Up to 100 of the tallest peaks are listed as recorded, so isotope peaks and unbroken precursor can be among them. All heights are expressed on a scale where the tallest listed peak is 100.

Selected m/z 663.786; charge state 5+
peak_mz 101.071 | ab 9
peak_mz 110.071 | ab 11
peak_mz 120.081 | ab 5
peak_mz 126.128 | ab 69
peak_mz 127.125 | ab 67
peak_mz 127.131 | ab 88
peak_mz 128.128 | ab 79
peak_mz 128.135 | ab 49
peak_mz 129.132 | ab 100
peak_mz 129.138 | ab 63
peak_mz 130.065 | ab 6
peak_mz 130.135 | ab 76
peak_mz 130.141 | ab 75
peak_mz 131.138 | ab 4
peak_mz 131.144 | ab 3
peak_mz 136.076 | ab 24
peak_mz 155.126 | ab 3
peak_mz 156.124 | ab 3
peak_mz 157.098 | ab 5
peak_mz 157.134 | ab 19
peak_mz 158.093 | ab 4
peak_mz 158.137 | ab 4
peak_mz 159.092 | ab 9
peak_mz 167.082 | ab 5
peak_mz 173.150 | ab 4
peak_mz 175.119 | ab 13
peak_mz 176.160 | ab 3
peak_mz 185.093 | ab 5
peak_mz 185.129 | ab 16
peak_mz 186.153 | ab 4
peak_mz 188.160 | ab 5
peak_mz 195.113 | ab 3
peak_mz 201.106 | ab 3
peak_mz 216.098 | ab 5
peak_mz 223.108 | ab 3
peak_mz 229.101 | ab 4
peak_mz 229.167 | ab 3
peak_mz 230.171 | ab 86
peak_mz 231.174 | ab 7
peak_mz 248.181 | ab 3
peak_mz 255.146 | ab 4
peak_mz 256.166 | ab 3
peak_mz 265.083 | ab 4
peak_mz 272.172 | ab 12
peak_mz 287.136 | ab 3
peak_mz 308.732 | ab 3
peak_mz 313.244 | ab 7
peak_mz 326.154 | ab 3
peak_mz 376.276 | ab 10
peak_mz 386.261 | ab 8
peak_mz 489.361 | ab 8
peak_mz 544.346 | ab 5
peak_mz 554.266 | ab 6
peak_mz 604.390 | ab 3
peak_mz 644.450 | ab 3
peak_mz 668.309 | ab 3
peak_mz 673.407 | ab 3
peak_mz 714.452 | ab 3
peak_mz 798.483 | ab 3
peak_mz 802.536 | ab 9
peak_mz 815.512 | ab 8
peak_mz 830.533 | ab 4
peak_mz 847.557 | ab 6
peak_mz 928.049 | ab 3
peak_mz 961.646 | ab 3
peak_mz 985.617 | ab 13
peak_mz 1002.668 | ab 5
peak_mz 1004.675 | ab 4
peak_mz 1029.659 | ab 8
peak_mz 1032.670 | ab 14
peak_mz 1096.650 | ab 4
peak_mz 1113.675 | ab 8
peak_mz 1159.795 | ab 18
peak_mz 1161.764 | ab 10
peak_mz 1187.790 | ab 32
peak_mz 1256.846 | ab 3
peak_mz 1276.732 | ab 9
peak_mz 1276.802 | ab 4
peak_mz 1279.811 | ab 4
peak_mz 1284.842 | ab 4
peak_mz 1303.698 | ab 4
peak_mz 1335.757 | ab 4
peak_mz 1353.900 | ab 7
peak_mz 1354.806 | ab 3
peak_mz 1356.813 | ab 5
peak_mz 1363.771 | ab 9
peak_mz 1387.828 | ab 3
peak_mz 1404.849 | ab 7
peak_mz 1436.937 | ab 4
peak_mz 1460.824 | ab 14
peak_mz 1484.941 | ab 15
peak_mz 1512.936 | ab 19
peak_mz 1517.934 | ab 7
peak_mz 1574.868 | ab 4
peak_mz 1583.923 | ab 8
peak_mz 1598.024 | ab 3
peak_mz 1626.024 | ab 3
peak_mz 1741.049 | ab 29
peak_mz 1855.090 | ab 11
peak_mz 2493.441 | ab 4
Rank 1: [TMT6plex]-GK[TMT6plex]WK[TMT6plex]PPMIDNPSYQGIWK[TMT6plex]PR, 99%
Elemental formula: C144[13C]16H248N34[15N]4O35S
Calculated monoisotopic mass: 3313.8933 Da
Explained intensity: 79%
Cleavages seen: 15 of 19
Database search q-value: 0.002
Protein match: Calnexin (CANX, P27824)
Protein's organism: Homo sapiens
Peak labels: 101.071 Imm-Q, 126.128 tag reporter, 127.125 tag reporter, 127.131 tag reporter, 128.128 tag reporter, 128.135 tag reporter, 129.132 tag reporter, 129.138 tag reporter, 130.135 tag reporter, 130.141 tag reporter, 131.138 tag reporter, 131.144 tag reporter, 136.076 Imm-Y, 158.093 y_1-NH3+, 159.092 Imm-W, 175.119 y_1+, 230.171 cleaved tag, 231.174 cleaved tag M+1, 255.146 y_2-NH3+, 272.172 y_2+, 326.154 int. PPM, 554.266 int. PPMID, 644.450 b_2+, 668.309 int. PPMIDN, 714.452 int. GIWK[TMT6plex], 798.483 y_4-NH3+, 802.536 a_3+, 815.512 y_4+, 830.533 b_3+, 928.049 b_10++, 985.617 y_6+, 1096.650 y_7-NH3+, 1113.675 y_7+, 1159.795 a_4+, 1187.790 b_4+, 1256.846 a_5+, 1276.732 y_8+, 1284.842 b_5+, 1363.771 y_9+, 1460.824 y_10+, 1484.941 a_7+, 1512.936 b_7+, 1574.868 y_11+, 1598.024 a_8+, 1626.024 b_8+, 1741.049 b_9+, 1855.090 b_10+

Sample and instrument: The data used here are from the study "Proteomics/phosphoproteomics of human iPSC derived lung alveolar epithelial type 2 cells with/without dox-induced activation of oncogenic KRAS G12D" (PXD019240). Sample organism: Homo sapiens. The sample: strain: iPSC line with NKX2-1 GFP and SFTPC tdTomato reporters; material: iPSC-derived alveolar epithelial type 2 cells; genotype: doxycycline-inducible KRAS G12D in AAVS1; extract: whole proteome; tmt mix: doxycycline vs vehicle. The protease used was trypsin. The data come from Q Exactive HF-X. The software merged each recognised isotope cluster into one peak at charge 1.